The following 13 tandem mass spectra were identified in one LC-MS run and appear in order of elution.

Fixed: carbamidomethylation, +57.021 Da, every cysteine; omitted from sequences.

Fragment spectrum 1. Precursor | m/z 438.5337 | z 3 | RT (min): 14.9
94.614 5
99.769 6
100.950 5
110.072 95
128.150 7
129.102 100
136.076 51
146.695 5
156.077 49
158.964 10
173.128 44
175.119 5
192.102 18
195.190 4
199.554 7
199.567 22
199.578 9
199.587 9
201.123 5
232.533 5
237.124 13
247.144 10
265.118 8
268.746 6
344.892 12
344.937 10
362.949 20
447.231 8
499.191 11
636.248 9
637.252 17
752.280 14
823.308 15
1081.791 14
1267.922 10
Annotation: 110.07 -> H immonium, 136.08 -> Y immonium, 156.08 -> y1, 499.19 -> y4, 636.25 -> y5
Putative peptide: KYTVADHNNDH [90%]
Intensity explained: 34% | Backbone bonds with an ion: 3 of 10 | Order not fixed by the main ion series: K1-D6, N8-D10

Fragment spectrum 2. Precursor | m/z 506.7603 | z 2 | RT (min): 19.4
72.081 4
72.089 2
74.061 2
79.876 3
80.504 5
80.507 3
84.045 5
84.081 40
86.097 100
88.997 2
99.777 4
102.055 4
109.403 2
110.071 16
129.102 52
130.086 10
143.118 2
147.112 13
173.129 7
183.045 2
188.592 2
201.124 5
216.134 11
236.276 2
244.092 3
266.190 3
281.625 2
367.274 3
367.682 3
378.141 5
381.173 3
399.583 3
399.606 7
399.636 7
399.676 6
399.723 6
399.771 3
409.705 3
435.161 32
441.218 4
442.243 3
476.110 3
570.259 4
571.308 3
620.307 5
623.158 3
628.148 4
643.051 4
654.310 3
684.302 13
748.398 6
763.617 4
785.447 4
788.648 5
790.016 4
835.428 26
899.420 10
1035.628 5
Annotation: 84.05 -> E-H2O immonium, 84.08 -> K-NH3 immonium, 86.10 -> L/I immonium, 102.06 -> E immonium, 129.10 -> y1-H2O, 130.09 -> y1-NH3, 147.11 -> y1, 173.13 -> a2, 201.12 -> b2, 441.22 -> y3, 570.26 -> y4, 620.31 -> y5-CH4SO, 684.30 -> y5, 748.40 -> y6-CH4SO, 835.43 -> y7-CH4SO, 899.42 -> y7
Putative peptide: ISKNEFM[Oxidation]K [99%]
Intensity explained: 60% | Backbone bonds with an ion: 6 of 7 | Order not fixed by the main ion series: F6-M7

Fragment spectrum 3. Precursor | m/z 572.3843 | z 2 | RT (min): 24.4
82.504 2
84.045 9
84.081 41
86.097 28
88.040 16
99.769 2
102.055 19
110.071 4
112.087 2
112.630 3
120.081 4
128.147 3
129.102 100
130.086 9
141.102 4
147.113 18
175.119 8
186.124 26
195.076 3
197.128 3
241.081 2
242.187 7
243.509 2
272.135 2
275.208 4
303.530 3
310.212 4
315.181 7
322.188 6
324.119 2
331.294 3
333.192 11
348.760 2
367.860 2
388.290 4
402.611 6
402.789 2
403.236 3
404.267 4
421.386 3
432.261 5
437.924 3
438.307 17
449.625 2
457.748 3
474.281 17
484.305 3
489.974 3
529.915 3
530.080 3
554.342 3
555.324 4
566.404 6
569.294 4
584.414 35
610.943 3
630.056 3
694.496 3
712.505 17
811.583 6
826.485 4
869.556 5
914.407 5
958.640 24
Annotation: 84.08 -> K-NH3 immonium, 86.10 -> L/I immonium, 120.08 -> F immonium, 129.10 -> y1-H2O, 130.09 -> y1-NH3, 147.11 -> y1, 186.12 -> b2, 275.21 -> y2, 310.21 -> int(PVL), 315.18 -> b3-H2O, 333.19 -> b3, 388.29 -> y3, 404.27 -> a4, 432.26 -> b4, 438.31 -> int(KPVL), 584.41 -> y5, 712.51 -> y6, 811.58 -> y7, 869.56 -> b8, 958.64 -> y8
Putative peptide: GKFVKPVLKK [99%]
Intensity explained: 65% | Backbone bonds with an ion: 7 of 9 | Order not fixed by the main ion series: G1-K2, P6-V7

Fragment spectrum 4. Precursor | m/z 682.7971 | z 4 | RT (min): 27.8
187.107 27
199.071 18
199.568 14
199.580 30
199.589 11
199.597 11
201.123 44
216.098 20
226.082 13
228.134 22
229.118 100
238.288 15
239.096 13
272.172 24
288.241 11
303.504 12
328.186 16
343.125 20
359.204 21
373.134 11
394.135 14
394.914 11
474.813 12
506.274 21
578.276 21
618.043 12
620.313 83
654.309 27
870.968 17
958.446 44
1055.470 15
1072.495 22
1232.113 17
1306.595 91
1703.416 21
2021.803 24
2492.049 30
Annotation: 201.12 -> a2, 216.10 -> int(QS), 228.13 -> int(VQ), 229.12 -> b2, 272.17 -> y2, 328.19 -> b3, 359.20 -> y3, 373.13 -> int(ENE), 506.27 -> y4, 620.31 -> y5, 958.45 -> y8, 1055.47 -> y9-NH3, 1072.50 -> y9, 1306.60 -> y11
Putative peptide: LDVQSGSSENEEM[Oxidation]PHNSNHNFSPR [90%]
Intensity explained: 57% | Backbone bonds with an ion: 9 of 23 | Order not fixed by the main ion series: L1-D2, Q4-M13, P14-H15, S17-H19, P23-R24

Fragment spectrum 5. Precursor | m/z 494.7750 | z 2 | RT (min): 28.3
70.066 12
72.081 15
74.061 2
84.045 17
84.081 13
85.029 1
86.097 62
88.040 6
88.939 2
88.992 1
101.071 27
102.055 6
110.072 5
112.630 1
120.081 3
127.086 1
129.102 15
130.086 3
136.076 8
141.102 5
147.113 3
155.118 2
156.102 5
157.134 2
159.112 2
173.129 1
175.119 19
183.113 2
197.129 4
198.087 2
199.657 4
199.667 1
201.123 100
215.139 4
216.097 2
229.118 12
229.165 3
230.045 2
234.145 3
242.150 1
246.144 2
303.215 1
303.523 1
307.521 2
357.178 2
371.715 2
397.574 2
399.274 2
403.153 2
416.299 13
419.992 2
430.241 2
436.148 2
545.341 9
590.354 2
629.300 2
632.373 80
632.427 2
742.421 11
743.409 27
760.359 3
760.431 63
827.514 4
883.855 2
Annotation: 84.05 -> E-H2O immonium, 84.08 -> K-NH3 immonium, 86.10 -> L/I immonium, 88.04 -> a1, 101.07 -> Q immonium, 102.06 -> E immonium, 175.12 -> y1, 198.09 -> int(QS-H2O), 201.12 -> a2, 216.10 -> int(QS), 229.12 -> b2, 242.15 -> int(IQ), 303.22 -> y2, 357.18 -> b3, 371.72 -> y6-H2O²⁺, 399.27 -> y3-NH3, 416.30 -> y3, 545.34 -> y4, 632.37 -> y5, 742.42 -> y6-H2O, 743.41 -> y6-NH3, 760.43 -> y6
Putative peptide: DIQSELKR [99%]
Intensity explained: 77% | Backbone bonds with an ion: 6 of 7 | Order not fixed by the main ion series: D1-I2

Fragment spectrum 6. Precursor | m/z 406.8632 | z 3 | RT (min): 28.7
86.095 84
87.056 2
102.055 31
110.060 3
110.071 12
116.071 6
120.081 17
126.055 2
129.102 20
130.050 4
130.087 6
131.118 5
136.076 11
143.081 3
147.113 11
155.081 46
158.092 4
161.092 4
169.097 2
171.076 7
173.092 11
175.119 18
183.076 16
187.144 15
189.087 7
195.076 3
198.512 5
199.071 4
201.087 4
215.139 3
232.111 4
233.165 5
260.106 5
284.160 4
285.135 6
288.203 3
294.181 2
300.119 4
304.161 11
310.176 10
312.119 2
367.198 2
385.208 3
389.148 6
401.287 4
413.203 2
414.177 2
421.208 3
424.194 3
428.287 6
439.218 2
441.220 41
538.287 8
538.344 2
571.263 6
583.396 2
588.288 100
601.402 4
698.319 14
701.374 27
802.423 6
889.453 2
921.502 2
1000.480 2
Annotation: 86.10 -> L/I immonium, 102.06 -> a1, 110.07 -> H immonium, 120.08 -> F immonium, 158.09 -> y1-NH3, 161.09 -> int(ST-CO), 171.08 -> int(ST-H2O), 173.09 -> a2, 175.12 -> y1, 183.08 -> b2-H2O, 187.14 -> int(TI-CO), 189.09 -> int(ST), 201.09 -> b2, 215.14 -> int(TI), 285.14 -> int(FH), 304.16 -> y2, 312.12 -> b3-H2O, 414.18 -> int(FHE), 424.19 -> y3-NH3, 441.22 -> y3, 571.26 -> y4-NH3, 588.29 -> y4, 701.37 -> y5, 802.42 -> y6, 889.45 -> y7, 1000.48 -> y8-H2O
Putative peptide: EAESTIFHER [99%]
Intensity explained: 66% | Backbone bonds with an ion: 8 of 9 | Order not fixed by the main ion series: E1-A2

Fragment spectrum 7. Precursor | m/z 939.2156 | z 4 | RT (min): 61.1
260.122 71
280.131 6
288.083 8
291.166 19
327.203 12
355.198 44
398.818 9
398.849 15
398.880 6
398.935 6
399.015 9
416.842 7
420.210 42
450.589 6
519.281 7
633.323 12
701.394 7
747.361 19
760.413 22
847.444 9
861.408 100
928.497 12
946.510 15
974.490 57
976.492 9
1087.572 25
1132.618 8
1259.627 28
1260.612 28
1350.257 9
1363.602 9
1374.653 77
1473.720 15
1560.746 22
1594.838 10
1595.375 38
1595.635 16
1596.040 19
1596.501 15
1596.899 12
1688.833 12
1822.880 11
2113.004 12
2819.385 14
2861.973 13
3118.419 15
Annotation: 260.12 -> b3, 288.08 -> int(DGD), 291.17 -> y3, 355.20 -> b4-H2O, 420.21 -> y4, 519.28 -> y5, 633.32 -> y6, 747.36 -> y7, 861.41 -> y8, 974.49 -> y9, 1087.57 -> y10, 1132.62 -> b11, 1259.63 -> y12, 1374.65 -> y13, 1473.72 -> y14, 1560.75 -> y15
Putative peptide: SATLPANVQHLSVMSNSNTLQSVDGDLLNNNVEGSK [90%]
Intensity explained: 59% | Backbone bonds with an ion: 14 of 35 | Order not fixed by the main ion series: S1-T3, L4-L11, S12-Q21, G25-D26, G34-K36

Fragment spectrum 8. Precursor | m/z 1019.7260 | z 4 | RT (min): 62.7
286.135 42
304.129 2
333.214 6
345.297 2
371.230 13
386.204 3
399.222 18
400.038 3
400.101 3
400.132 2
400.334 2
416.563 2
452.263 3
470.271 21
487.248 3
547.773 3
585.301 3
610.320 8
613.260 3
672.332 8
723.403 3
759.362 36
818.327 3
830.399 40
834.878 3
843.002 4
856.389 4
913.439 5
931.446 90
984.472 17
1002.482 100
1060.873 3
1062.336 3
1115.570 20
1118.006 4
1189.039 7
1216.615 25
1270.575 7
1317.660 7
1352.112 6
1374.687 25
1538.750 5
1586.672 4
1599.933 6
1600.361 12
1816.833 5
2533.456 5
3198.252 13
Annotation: 286.14 -> b3, 333.21 -> y3, 371.23 -> a4, 386.20 -> int(SGIQ), 399.22 -> b4, 452.26 -> y4-H2O, 470.27 -> y4, 585.30 -> y5, 610.32 -> b6-H2O, 672.33 -> y6, 723.40 -> b7-H2O, 759.36 -> y7, 830.40 -> y8, 913.44 -> y9-H2O, 931.45 -> y9, 984.47 -> y10-H2O, 1002.48 -> y10, 1115.57 -> y11, 1216.62 -> y12, 1317.66 -> y13, 1374.69 -> y14, 1816.83 -> b16-NH3
Putative peptide: [Acetyl]-VSGIQTIDTNHEDMIHDAQLDYYGTTLATASSDHSVK [90%]
Intensity explained: 81% | Backbone bonds with an ion: 14 of 36 | Order not fixed by the main ion series: V1-G3, Q5-Y23, S35-K37

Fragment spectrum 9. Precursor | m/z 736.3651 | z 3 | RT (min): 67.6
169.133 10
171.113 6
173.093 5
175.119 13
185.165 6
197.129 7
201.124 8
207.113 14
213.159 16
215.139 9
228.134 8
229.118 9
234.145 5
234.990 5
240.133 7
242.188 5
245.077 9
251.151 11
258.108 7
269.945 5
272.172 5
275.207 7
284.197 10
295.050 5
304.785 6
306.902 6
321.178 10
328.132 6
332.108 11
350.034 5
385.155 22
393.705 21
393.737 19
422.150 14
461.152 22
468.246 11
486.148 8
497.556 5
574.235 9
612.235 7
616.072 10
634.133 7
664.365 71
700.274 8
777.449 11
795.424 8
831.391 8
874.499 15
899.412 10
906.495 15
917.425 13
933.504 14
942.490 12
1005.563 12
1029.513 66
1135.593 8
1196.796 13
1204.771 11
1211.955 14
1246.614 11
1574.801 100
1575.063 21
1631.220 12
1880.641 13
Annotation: 234.15 -> y2, 321.18 -> y3, 468.25 -> y4, 486.15 -> b5-H2O, 664.37 -> y6, 700.27 -> b7-H2O, 777.45 -> y7, 906.50 -> y8, 1005.56 -> y9
Putative peptide: SGDEDLTAGVQEVEIPVFSSK [90%]
Intensity explained: 18% | Backbone bonds with an ion: 7 of 20 | Order not fixed by the main ion series: S1-E12, P16-V17, S20-K21

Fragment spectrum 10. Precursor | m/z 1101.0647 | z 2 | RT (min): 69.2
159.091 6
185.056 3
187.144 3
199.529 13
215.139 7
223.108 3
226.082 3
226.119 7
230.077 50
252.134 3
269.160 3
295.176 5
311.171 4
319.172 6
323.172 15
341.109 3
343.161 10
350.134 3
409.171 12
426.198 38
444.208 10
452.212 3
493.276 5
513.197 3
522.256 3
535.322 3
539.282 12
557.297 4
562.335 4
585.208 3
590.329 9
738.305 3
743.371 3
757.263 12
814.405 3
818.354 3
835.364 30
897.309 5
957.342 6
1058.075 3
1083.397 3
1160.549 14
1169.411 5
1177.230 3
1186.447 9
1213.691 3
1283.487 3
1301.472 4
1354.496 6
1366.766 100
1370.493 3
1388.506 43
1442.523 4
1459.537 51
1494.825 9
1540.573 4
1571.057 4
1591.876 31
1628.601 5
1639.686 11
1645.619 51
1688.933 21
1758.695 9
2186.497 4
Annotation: 223.11 -> a2, 226.12 -> int(PGA), 252.13 -> int(PPG), 319.17 -> y3, 323.17 -> int(PPGA), 350.13 -> int(SFD), 493.28 -> int(PGIPQ), 513.20 -> b4, 835.36 -> b8, 1366.77 -> y13, 1494.83 -> y15, 1591.88 -> y16, 1688.93 -> y17
Putative peptide: YSFDPPGAPGIPQVTILESGR [90%]
Intensity explained: 33% | Backbone bonds with an ion: 5 of 20 | Order not fixed by the main ion series: Y1-D4, G7-A8, P9-E18, S19-R21

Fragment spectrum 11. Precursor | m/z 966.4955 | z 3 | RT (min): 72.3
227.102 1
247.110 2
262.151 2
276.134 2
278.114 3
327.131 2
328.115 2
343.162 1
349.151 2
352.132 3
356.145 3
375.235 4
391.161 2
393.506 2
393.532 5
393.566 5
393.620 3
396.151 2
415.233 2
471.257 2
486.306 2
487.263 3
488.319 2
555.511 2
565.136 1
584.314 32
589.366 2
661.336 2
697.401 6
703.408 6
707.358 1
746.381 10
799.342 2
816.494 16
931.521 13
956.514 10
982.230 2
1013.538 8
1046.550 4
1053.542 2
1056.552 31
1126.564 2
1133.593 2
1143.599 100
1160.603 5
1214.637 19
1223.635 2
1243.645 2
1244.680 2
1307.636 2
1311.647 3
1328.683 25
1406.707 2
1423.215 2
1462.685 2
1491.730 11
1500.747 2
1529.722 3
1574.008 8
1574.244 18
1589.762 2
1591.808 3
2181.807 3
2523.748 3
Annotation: 247.11 -> int(M[Oxidation]V), 262.15 -> y2, 276.13 -> int(FQ), 278.11 -> int(YN), 328.12 -> int(PDD), 343.16 -> int(DLN), 349.15 -> int(YNA), 352.13 -> int(GFM[Oxidation]), 375.24 -> y3, 391.16 -> int(DFQ), 415.23 -> int(PIGF), 471.26 -> b5, 488.32 -> y4, 589.37 -> y5, 661.34 -> int(PIGFM[Oxidation]V), 703.41 -> y6, 746.38 -> b7, 816.49 -> y7, 931.52 -> y8, 956.51 -> b9, 1013.54 -> b10, 1046.55 -> y9, 1126.56 -> y10-NH3, 1143.60 -> y10, 1160.60 -> b11, 1214.64 -> y11, 1243.65 -> b12-CH4SO, 1307.64 -> b12, 1311.65 -> y12-NH3, 1328.68 -> y12, 1406.71 -> b13, 1491.73 -> y13
Putative peptide: KVGADFQPIGFM[Oxidation]VYNAPDDLNTLLSR [90%]
Intensity explained: 63% | Backbone bonds with an ion: 18 of 25 | Order not fixed by the main ion series: K1-D5, F6-Q7, P8-I9, S25-R26

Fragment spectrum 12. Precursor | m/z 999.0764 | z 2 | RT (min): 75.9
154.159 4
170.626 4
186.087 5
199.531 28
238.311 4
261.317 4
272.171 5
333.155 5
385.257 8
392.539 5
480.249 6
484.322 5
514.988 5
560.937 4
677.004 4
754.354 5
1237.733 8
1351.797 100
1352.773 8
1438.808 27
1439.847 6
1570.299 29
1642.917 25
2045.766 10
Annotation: 186.09 -> int(QG), 272.17 -> y2, 333.16 -> int(QGF), 385.26 -> y3, 484.32 -> y4, 1237.73 -> y12-NH3, 1351.80 -> y13, 1438.81 -> y14, 1642.92 -> y16
Putative peptide: LLQGFSPETSGGLLIVLPR [90%]
Intensity explained: 60% | Backbone bonds with an ion: 6 of 18 | Order not fixed by the main ion series: L1-Q3, G4-F5, P7-I15, P18-R19

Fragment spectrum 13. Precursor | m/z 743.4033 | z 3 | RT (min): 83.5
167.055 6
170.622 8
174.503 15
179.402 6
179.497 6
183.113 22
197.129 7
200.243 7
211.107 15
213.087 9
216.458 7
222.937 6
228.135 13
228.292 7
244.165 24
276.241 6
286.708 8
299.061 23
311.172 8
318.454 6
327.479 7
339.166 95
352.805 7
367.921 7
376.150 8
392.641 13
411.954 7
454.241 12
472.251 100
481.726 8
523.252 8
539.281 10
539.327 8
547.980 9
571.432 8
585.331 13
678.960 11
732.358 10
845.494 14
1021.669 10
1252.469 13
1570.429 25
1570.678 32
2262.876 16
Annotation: 183.11 -> a2, 211.11 -> b2, 213.09 -> int(PD), 228.14 -> int(VQ), 311.17 -> a3, 339.17 -> b3, 376.15 -> int(PDY), 472.25 -> y5, 539.28 -> b5, 585.33 -> y6, 732.36 -> int(PDYLDK), 845.49 -> y8
Putative peptide: [Gln->pyro-Glu]-QVQLSPDYLDKLFILPGGNK [90%]
Intensity explained: 48% | Backbone bonds with an ion: 6 of 19 | Order not fixed by the main ion series: Q1-V2, L4-S5, P6-L12, F13-I14, P16-K20

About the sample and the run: The sample comes from Schistosoma mansoni. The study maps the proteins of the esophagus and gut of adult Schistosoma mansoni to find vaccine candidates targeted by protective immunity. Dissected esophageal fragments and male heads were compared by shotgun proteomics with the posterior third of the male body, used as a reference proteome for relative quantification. Sample conditions: material: esophageal fragment; time: adult, 45 days after mouse infection. Cleaved with trypsin.